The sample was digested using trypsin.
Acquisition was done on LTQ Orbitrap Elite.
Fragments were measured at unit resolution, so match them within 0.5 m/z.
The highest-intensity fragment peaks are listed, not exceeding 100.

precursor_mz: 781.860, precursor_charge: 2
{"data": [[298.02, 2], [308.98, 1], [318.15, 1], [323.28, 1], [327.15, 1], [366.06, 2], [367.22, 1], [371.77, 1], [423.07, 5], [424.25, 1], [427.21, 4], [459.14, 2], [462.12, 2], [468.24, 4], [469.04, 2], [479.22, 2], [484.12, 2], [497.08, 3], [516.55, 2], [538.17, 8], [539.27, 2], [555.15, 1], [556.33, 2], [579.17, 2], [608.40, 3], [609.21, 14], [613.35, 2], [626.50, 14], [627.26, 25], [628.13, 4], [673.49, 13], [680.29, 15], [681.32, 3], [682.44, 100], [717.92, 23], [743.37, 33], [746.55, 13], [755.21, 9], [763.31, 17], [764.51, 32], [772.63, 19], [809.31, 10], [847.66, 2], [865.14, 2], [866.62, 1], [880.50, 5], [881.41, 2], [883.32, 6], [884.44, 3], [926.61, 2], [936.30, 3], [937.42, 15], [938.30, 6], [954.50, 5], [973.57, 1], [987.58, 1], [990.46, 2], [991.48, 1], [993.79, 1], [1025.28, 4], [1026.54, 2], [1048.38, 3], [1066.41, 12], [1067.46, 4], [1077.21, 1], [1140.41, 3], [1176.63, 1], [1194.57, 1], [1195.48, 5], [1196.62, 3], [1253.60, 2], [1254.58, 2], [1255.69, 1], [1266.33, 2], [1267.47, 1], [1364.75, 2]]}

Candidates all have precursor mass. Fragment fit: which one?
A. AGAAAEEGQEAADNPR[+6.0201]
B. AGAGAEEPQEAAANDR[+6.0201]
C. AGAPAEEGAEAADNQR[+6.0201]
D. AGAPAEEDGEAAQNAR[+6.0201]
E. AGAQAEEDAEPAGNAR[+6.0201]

Option: C; peptide: AGAPAEEGAEAADNQR[+6.0201].

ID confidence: 99%
Peak annotations: 423.07 y3+ | 538.17 y4+ | 609.21 y5+ | 680.29 y6+ | 809.31 y7+ | 880.50 y8+ | 937.42 y9+ | 1066.41 y10+ | 1195.48 y11+ | 682.44 y13++ | 717.92 y14++ | 746.55 y15++ | 497.08 b6+ | 883.32 b10+ | 954.50 b11+ | 1025.28 b12+ | 1140.41 b13+ | 1048.38 y10-H2O+ | 673.49 y13-H2O++ | 479.22 b6-H2O+ | 936.30 b11-H2O+ | 772.63 precursor-H2O++ | 424.25 y3+ isotope | 539.27 y4+ isotope | 681.32 y6+ isotope | 881.41 y8+ isotope | 884.44 b10+ isotope | 938.30 y9+ isotope | 1067.46 y10+ isotope | 1196.62 y11+ isotope